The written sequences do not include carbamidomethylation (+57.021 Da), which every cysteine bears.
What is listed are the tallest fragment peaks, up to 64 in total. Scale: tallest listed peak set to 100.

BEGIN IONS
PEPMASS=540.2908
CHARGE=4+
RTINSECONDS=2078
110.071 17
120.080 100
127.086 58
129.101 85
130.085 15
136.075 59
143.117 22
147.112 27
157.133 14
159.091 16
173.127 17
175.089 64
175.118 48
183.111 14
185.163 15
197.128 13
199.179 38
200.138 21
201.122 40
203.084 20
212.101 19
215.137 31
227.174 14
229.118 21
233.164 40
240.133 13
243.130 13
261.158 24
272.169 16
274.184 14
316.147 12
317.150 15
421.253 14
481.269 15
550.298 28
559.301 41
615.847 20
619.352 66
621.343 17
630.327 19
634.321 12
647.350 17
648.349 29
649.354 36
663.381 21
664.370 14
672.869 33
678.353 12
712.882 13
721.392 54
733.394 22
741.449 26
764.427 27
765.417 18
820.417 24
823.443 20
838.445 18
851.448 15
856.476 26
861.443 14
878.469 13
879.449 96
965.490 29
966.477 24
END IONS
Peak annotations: 175.12 y1 +R, 619.35 y5, 559.30 y9^2+, 615.85 y10^2+ +I, 672.87 y11^2+ +N, 721.39 y12^2+ +P, 481.27 y12^3+, 200.14 b2 +AK, 630.33 b6, 712.88 b13^2+, 550.30 y9-H2O^2+, 183.11 b2-NH3, 136.08 imm(Y)
Candidate: AKIDMASPNINLRDPAIYR
Certainty: firm, 99%

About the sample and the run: Conditions of this sample: organism: human gut metagenome; material: feces (ex vivo cultured gut microbiota). Proteins were digested with trypsin. Recorded with HCD fragmentation (instrument: Orbitrap Exploris 480).